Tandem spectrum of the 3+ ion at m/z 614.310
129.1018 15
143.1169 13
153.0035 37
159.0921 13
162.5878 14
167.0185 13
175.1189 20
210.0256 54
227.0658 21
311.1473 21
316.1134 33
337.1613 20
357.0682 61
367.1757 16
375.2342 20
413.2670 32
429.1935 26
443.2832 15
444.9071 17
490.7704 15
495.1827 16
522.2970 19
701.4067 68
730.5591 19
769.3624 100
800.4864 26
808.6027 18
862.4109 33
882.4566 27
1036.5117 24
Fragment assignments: {"a2": 129.1018, "y1": 175.1189, "y3": 375.2342, "y4": 522.2970, "y6": 769.3624, "b8": 862.4109, "y7": 882.4566, "y9": 1036.5117}
Match: VGIFC(cam)DIGPLSC(cam)FISR (high, 90%)
Modifications: carbamidomethylation on C5 and carbamidomethylation on C12
Elemental formula: C82H129N21O23S2
Monoisotopic mass: 1839.9012 Da
Intensity explained: 31%
Bonds covered: 7 of 15
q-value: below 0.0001
Species: Caenorhabditis elegans
Precursor neutral mass: 1839.908 Da
Residues the ladder does not order: V1-I7, S11-C12, I14-S15

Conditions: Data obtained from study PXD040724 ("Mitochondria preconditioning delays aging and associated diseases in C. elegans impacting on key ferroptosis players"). Taxon: Caenorhabditis elegans. The sample: material: whole worms; extract: tryptic digest of worm lysate. Proteins were cut into peptides with trypsin. The instrument in this experiment was Q Exactive.